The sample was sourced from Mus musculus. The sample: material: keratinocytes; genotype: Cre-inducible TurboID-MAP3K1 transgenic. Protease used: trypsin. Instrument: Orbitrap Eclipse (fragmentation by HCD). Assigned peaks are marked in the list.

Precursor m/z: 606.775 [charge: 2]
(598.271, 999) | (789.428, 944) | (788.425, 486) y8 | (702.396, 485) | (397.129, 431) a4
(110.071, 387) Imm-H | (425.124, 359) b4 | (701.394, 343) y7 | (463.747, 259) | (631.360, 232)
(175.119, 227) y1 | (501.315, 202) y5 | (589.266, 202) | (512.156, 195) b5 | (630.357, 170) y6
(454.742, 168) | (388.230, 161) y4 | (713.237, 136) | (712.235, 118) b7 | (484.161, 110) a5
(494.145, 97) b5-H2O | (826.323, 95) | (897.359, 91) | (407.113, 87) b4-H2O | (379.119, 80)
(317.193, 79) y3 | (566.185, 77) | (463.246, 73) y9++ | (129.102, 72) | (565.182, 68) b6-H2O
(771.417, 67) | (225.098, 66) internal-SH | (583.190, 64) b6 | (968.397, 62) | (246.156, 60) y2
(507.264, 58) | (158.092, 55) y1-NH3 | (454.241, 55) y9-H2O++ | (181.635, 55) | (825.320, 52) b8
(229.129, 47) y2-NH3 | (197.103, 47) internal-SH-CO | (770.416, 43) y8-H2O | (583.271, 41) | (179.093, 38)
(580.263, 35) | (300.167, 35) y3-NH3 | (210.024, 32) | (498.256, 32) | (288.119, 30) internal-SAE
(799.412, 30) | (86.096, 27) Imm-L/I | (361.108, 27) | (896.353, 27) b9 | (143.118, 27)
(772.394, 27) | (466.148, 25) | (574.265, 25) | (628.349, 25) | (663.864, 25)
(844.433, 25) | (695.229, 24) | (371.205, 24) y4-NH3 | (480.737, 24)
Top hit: C[Pyro-carbamidomethyl]GSHSAELAAAR
Certainty: 70%